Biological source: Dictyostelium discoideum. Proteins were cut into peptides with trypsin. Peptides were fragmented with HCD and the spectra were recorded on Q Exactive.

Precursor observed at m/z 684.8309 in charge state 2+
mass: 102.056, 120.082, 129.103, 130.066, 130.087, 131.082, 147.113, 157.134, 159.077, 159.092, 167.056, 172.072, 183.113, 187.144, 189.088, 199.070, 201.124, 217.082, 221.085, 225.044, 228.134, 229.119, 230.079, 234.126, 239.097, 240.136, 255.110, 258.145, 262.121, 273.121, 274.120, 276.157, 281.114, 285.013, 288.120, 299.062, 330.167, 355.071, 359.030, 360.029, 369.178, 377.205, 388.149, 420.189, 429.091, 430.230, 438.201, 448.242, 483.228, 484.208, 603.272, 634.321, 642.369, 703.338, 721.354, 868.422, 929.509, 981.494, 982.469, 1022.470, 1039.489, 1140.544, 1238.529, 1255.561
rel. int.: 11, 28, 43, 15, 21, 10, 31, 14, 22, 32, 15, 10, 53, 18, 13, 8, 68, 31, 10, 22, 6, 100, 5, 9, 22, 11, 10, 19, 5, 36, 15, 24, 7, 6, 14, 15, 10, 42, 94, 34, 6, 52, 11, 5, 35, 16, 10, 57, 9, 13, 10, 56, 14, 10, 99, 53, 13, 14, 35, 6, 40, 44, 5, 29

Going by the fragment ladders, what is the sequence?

The precursor, m/z 684.8309 with charge state 2+, has neutral mass 1367.647 Da.

y series from the C-terminal end, starting value H2O + H+ (19.018):
y1 147.113: +128.095 = K
y2 276.157: +129.044 = E
y3 377.205: +101.048 = T
y4 448.242: +71.037 = A
y5 634.321: +186.079 = W
y6 721.354: +87.033 = S
y7 868.422: +147.068 = F
y8 982.469: +114.047 = N
y9 1039.489: +57.020 = G
y10 1140.544: +101.055 = T
y11 1255.561: +115.017 = D
The last y ion falls 113.09 short of MH+, which corresponds to L/I

b series, read from the N-terminus, starting from a proton (1.007):
b2 229.119: +228.112 = possibly D + L/I, or E + V, or M + P (order not shown)
b3 330.167: +101.048 = T

Calculated mass 1367.636 Da; matched peptide LDTGNFSWATEK. Note that the steps do not separate L from I.

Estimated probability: 0.99
Marked peaks:
b2: 229.119
y6: 721.354
a2: 201.124
y4: 448.242
y5: 634.321
y7: 868.422
y3: 377.205
y10: 1140.544
y1-18: 129.103
y9: 1039.489
internal TGN: 273.121
y8: 982.469
W immonium: 159.092
y1: 147.113
internal DT: 217.082
y11: 1255.561
F immonium: 120.082
y2: 276.157
internal TG: 159.077
y1-17: 130.087
y2-18: 258.145
y4-18: 430.230
internal SW: 274.120
internal DT-28: 189.088
b5-17: 484.208
internal DTGN: 388.149
E immonium: 102.056
internal GN: 172.072
internal TG-28: 131.082
b3: 330.167
y6-18: 703.338
internal TGN-18: 255.110
internal NF-28: 234.126
internal DT-18: 199.070
y9-17: 1022.470
b4-18: 369.178
internal TGNF: 420.189
internal NF: 262.121
y11-17: 1238.529